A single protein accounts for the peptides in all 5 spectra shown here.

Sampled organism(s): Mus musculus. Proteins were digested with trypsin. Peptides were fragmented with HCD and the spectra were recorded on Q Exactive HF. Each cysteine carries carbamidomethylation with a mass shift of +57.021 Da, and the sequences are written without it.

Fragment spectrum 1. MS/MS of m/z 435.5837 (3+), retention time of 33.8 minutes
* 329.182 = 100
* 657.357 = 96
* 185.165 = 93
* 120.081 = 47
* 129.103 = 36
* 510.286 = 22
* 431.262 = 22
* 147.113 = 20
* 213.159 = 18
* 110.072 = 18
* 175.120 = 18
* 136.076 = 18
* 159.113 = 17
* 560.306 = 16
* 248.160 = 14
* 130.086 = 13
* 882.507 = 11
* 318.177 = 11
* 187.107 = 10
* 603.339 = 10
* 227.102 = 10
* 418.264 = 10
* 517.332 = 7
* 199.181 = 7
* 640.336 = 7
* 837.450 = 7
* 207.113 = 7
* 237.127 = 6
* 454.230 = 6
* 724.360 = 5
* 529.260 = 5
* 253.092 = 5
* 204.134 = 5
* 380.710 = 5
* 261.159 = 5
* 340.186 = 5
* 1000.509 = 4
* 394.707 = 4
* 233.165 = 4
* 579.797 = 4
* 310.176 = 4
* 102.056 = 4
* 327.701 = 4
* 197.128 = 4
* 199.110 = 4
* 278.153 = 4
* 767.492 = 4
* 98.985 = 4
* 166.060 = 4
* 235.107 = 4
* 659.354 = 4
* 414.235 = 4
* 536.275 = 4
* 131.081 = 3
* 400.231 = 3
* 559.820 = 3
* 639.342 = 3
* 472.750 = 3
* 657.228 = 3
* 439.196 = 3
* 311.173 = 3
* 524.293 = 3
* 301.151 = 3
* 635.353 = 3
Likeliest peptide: VSVHDLHVGITK
Conf.: 0.99
Fragment assignments:
ion	m/z
Imm-H	110.072
y1-18	129.103
y1-17	130.086
y1	147.113
a2	159.113
b2	187.107
y2	248.160
y6^2	327.701
b7^2	394.707
y4	418.264
int(SVHD)	439.196
b9^2	472.750
y9^2	510.286
y5	517.332
y10^2	559.820
y11^2	603.339
y7	767.492
y8	882.507
Likely co-fragmented peptide: VIPELNGK/2 at m/z 435.26, with y2 204.134, b2 213.159, y3 318.177, y4 431.262, y5 560.306, y6 657.357

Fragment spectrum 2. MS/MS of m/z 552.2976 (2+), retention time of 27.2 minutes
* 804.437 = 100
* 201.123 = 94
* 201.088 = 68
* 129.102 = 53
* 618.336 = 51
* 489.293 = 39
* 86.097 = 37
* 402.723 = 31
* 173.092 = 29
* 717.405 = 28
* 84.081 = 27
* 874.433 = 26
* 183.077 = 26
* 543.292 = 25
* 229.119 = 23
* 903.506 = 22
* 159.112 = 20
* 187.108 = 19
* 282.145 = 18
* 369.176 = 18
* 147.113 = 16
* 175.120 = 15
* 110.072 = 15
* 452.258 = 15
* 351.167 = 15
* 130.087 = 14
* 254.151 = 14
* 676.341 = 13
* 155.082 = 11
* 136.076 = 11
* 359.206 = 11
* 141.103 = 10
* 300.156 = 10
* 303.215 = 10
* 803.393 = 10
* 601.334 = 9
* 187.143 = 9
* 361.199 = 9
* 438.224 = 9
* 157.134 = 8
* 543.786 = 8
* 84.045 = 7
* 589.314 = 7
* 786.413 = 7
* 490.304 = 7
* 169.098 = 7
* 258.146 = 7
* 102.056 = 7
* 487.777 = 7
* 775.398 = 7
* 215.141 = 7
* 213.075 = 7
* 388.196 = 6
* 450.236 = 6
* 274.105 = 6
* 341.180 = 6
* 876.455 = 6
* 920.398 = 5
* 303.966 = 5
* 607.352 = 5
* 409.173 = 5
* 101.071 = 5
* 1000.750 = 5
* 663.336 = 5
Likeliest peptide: EAVSVEWRK
Conf.: 0.99
Fragment assignments:
ion	m/z
Imm-E-18	84.045
Imm-K-17	84.081
a1	102.056
y1-18	129.102
y1-17	130.087
y1	147.113
int(VS-28)	159.112
int(VS-18)	169.098
a2	173.092
b2-18	183.077
int(VS)	187.108
b2	201.088
int(VE-28)	201.123
int(VE)	229.119
int(AVS)	258.146
b3-18	282.145
b3	300.156
y2	303.215
y5^2	359.206
b4-18	369.176
y6^2	402.723
y7^2	452.258
y8^2	487.777
y3	489.293
p-18^2	543.292
p-17^2	543.786
y4	618.336
y5	717.405
y6	804.437
y7	903.506

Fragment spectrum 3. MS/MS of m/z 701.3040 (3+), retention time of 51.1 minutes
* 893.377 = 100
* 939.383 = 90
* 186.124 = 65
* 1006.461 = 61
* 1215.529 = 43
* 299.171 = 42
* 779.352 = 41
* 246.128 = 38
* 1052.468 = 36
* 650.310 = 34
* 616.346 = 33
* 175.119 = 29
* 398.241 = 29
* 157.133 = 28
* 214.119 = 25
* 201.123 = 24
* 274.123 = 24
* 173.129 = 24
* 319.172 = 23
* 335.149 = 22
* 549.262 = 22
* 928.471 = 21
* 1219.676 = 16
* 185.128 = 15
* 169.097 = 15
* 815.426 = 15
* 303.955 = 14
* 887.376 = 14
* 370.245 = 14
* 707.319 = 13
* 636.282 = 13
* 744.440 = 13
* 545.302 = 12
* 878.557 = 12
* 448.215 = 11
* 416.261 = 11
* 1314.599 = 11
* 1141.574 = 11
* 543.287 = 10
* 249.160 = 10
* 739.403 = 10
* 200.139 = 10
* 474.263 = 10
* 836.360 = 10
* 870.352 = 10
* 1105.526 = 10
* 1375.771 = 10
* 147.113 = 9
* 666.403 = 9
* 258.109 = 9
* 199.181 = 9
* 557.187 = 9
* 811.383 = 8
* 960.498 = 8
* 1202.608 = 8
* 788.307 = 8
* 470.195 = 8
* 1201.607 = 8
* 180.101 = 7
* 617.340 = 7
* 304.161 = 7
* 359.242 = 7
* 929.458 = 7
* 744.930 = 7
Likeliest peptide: NVSADDDAVYICETTEGSR
Conf.: 0.99
Fragment assignments:
ion	m/z
y1	175.119
a2	186.124
b2	214.119
y3	319.172
y4	448.215
y8^2	470.195
y5	549.262
y6	650.310
y7	779.352
b8	788.307
b9-17	870.352
b9	887.376
y8	939.383
y9	1052.468
y10	1215.529
y11	1314.599

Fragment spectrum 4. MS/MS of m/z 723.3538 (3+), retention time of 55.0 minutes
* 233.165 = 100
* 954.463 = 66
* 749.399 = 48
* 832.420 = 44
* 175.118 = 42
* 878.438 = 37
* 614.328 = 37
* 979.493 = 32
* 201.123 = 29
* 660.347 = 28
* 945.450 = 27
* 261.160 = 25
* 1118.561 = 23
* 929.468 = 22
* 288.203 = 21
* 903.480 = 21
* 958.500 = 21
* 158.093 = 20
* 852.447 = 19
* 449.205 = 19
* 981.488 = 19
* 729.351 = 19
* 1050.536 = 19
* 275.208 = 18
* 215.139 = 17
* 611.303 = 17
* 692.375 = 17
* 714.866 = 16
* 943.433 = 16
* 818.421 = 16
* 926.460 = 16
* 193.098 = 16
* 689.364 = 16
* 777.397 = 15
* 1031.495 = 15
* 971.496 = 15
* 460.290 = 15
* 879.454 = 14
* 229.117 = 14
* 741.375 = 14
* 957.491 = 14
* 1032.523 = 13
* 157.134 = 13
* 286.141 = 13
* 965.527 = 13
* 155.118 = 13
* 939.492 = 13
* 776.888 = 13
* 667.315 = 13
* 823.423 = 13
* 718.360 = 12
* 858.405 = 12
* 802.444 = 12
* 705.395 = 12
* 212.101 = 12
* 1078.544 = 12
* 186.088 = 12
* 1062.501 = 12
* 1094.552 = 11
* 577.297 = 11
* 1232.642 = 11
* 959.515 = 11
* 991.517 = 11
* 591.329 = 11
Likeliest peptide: FIEDLRSQEATEGTMATLR
Conf.: 0.90
Fragment assignments:
ion	m/z
y1-17	158.093
y1	175.118
int(DL-28)	201.123
int(TL)	215.139
int(DL)	229.117
a2	233.165
b2	261.160
y2	288.203
y4	460.290
y5	591.329
y6	692.375
y7	749.399
y15-18^2	823.423
y15^2	832.420
y8	878.438
y17-18^2	945.450
y17^2	954.463
b8-18	971.496
y9	979.493
y10-18	1032.523
y10	1050.536
b9	1118.561

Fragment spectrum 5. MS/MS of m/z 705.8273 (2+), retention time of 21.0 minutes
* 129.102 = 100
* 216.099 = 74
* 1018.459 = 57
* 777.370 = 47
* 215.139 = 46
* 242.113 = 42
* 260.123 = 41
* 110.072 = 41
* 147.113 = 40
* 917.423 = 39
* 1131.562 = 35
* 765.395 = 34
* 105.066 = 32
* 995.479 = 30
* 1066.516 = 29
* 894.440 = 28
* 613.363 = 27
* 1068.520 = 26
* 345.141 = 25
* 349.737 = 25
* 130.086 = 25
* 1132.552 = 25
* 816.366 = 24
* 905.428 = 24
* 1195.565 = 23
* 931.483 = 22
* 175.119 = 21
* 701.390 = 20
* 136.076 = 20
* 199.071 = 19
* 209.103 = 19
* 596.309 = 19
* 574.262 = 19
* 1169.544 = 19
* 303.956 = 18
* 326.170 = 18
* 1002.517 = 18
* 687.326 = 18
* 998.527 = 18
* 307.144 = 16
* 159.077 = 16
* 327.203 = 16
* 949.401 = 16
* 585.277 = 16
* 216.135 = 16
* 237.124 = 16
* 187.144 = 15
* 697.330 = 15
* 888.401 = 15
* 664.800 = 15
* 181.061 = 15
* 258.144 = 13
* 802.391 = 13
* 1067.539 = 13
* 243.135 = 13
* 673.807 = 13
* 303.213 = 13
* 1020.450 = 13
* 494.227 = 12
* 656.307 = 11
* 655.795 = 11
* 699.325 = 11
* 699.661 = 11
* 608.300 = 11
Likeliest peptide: SQEATEGTM[+15.9949]ATLR
Conf.: 0.99
Fragment assignments:
ion	m/z
y1	175.119
b2-17	199.071
b2	216.099
b3	345.141
y7-64	701.390
y7	765.395
y8	894.440
y9-64	931.483
y9	995.479
y10-64	1002.517
y10	1066.516
y11-64	1131.562
y11	1195.565

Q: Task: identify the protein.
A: Obscurin (Obscn, A2AAJ9).